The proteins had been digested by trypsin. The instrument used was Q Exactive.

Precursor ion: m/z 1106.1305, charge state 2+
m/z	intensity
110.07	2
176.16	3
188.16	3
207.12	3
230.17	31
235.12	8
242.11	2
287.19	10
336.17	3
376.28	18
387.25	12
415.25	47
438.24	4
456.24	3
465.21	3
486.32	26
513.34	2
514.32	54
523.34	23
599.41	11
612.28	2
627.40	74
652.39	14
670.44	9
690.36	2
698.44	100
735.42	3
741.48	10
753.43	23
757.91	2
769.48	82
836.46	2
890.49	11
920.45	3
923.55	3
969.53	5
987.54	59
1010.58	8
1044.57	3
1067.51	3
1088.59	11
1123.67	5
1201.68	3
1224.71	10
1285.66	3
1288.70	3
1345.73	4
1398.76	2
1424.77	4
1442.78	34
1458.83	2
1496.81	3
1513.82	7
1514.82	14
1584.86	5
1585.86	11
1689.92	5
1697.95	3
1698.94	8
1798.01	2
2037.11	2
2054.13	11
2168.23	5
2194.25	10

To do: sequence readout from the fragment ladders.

The precursor m/z of 1106.1305 at charge 2+ translates to a neutral mass of 2210.246 Da.

y series | from C-terminus | start H2O + H+ (19.018):
y1 376.28: +357.26 = K(+229.16)
y2 523.34: +147.06 = F
y3 652.39: +129.05 = E
y4 753.43: +101.04 = T
y5 890.49: +137.06 = H
y6 987.54: +97.05 = P
y7 1088.59: +101.05 = T
y8 1201.68: +113.09 = L/I
y9 1288.70: +87.02 = S
y10 1345.73: +57.03 = G
y11 1442.78: +97.05 = P
y12 1513.82: +71.04 = A
y13 1584.86: +71.04 = A
y14 1697.95: +113.09 = L/I
From the end of the y ladder to the whole peptide (MH+): 513.30 = a gap, perhaps F + H, or Q + R, after taking off the terminal +229.16

b series (read from the N-terminus; start 1.007, a proton):
b1 287.19: +286.18 = G with the terminal +229.16
b2 415.25: +128.06 = Q
b3 514.32: +99.07 = V
b4 627.40: +113.08 = L/I
b5 698.44: +71.04 = A
b6 769.48: +71.04 = A
b8 923.55: +154.07 = a gap, perhaps G + P
b9 1010.58: +87.03 = S
b10 1123.67: +113.09 = L/I
b11 1224.71: +101.04 = T
b13 1458.83: +234.12 = a gap, perhaps A + Y, or F + S, or H + P

The peptide that matches is (+229.16)-GQVLAAPGSITPHTEFK(+229.16), with a calculated mass of 2210.246 Da. The steps do not tell L from I, so the letters chosen there are not shown by the ladders.

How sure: confident, 99%
Peak labels:
376.28	y1 +K(+229.16)
523.34	y2 +F
652.39	y3 +E
753.43	y4 +T
890.49	y5 +H
987.54	y6 +P
1088.59	y7 +T
1201.68	y8 +I
1288.70	y9 +S
1345.73	y10 +G
1442.78	y11 +P
1513.82	y12 +A
1584.86	y13 +A
1697.95	y14 +L
287.19	b1 +(+229.16)-G
415.25	b2 +Q
514.32	b3 +V
627.40	b4 +L
698.44	b5 +A
769.48	b6 +A
923.55	b8 +PG
1010.58	b9 +S
1123.67	b10 +I
1224.71	b11 +T
1458.83	b13 +PH
735.42	y4-18
969.53	y6-18
1424.77	y11-18
387.25	a2
486.32	a3
599.41	a4
670.44	a5
741.48	a6
207.12	int PH-28
235.12	int PH
242.11	int PGS
336.17	int TPH
456.24	int PGSIT
465.21	int PHTE
612.28	int PHTEF
110.07	imm H
230.17	tag ion